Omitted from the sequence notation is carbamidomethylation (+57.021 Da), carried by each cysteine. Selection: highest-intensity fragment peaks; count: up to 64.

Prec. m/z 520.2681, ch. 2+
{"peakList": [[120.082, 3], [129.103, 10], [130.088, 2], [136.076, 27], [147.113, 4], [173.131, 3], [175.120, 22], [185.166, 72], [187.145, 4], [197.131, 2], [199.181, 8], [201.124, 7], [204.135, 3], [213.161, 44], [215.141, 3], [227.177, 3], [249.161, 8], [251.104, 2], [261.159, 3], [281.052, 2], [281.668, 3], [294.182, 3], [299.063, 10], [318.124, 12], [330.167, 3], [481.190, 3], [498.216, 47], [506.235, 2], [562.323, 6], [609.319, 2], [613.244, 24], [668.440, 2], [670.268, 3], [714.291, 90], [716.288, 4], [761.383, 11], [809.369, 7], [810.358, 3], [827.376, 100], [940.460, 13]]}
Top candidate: VLITDYCR
Chance of being right: 0.99
Alternatives: none
Modifications: only the fixed ones
Molecular formula: C45H74N12O14S
Error: +4.6 ppm
Intensity explained: 84%
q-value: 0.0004
Peak identities: 136.076: immonium Y | 175.120: y1 | 185.166: a2 | 187.145: IT-CO internal | 197.131: IT-H2O internal | 199.181: LI-CO internal | 213.161: b2 | 215.141: IT internal | 227.177: LI internal | 318.124: y2-NH3 | 330.167: ITD internal | 481.190: y3-NH3 | 498.216: y3 | 613.244: y4 | 714.291: y5 | 809.369: y6-H2O | 827.376: y6 | 940.460: y7

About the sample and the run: Sample species: Arabidopsis thaliana. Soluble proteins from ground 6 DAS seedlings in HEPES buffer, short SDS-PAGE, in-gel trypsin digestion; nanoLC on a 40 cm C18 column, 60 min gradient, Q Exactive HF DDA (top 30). Experimental condition: strain: Col-0; genotype: wild type; material: seedlings (cotyledons); treatment: none (no lincomycin); time: 6 days after sowing; extract: soluble protein fraction. The digesting enzyme was trypsin.